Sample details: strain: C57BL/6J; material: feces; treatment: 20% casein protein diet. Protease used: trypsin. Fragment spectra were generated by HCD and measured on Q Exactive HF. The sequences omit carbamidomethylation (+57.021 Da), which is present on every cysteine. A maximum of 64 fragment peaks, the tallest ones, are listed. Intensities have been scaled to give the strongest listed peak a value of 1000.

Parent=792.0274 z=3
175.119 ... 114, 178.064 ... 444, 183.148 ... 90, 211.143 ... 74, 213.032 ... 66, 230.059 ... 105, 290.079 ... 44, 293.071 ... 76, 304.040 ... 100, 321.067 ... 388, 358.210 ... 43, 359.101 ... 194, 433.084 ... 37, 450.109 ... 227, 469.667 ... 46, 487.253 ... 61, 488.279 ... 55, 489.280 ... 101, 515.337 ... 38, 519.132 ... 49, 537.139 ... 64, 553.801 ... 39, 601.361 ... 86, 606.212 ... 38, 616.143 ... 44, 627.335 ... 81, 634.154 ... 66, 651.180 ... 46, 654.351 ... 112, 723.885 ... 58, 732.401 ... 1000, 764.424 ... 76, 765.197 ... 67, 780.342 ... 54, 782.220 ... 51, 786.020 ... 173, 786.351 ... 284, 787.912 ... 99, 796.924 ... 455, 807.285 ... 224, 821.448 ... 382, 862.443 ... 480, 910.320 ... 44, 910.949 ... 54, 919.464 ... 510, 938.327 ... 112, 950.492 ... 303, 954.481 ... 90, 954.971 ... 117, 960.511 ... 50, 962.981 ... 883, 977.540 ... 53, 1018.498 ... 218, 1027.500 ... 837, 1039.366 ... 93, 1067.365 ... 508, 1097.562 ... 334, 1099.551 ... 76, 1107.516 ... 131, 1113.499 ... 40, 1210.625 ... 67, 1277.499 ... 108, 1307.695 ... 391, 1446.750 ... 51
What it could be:
1) CCESNMEPLFEGYIEALRR: very high, 99%
Mods: only the fixed ones | Molecular formula: C100H156N28O33S3 | Mass error: +2.2 ppm | Share of listed intensity explained: 62% | Cleavages seen: 12 of 18 | Measured neutral mass: 2373.060 Da | Residues the ladder does not order: P8-L9, G12-E15, A16-R18
Explained peaks: 732.401 y12++ | 962.981 y16++ | 1027.500 y17++ | 919.464 y15++ | 862.443 y14++ | 796.924 y13++ | 321.067 b2 | 786.351 p-NH3+++ | 450.109 b3 | 1018.498 y17-H2O++ | 786.020 p-H2O+++ | 1107.516 y18++ | 175.119 y1 | 489.280 y8++ | 787.912 y13-H2O++ | 183.148 int PL-CO | 627.335 y10++ | 293.071 a2 | 211.143 int PL | 765.197 b6-NH3 | 634.154 b5-NH3 | 537.139 b4 | 487.253 int EPLF | 723.885 y12-NH3++ | 910.949 y15-NH3++ | 977.540 y8 | 1446.750 y12-NH3 | 782.220 b6 | 960.511 y8-NH3 | 519.132 b4-H2O | 651.180 b5 | 290.079 int CE | 358.210 int PLF | 553.801 y9++ | 515.337 y4